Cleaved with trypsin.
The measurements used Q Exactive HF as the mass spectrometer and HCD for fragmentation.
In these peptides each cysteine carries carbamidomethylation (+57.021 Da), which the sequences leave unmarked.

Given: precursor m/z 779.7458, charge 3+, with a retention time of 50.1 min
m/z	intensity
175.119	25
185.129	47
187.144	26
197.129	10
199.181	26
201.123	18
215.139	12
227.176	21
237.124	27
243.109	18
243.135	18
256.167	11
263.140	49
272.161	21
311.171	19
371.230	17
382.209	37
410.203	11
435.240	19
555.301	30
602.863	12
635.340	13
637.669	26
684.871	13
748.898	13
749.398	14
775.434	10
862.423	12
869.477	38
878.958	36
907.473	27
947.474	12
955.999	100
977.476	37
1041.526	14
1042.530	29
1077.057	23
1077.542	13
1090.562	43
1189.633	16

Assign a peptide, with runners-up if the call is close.
1) ALAGNPGPYQVITADGTRPPWR (0.99)

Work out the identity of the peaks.
175.119: y1
185.129: b2
187.144: int. IT-CO
197.129: int. IT-H2O
215.139: int. IT
243.109: int. AGN
256.167: b3
410.203: b5-NH3
435.240: y7 2+
555.301: y4
635.340: y11 2+
684.871: y12 2+
748.898: y13 2+
749.398: y13 2+ M+1
869.477: y7
878.958: y15 2+
907.473: y16 2+
947.474: y17-NH3 2+
955.999: y17 2+
1041.526: y19 2+
1077.057: y20 2+

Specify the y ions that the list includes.
y1, y4, y7, y11, y12, y13, y15, y16, y17, y19 and y20.

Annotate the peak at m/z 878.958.
The peak at m/z 878.958 is y15 2+: the last 15 residues (PYQVITADGTRPPWR), charge 2+.

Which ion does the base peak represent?
mz=955.999; ion=y17 2+; description=the last 17 residues (PGPYQVITADGTRPPWR), charge 2+

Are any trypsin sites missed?
No missed cleavages.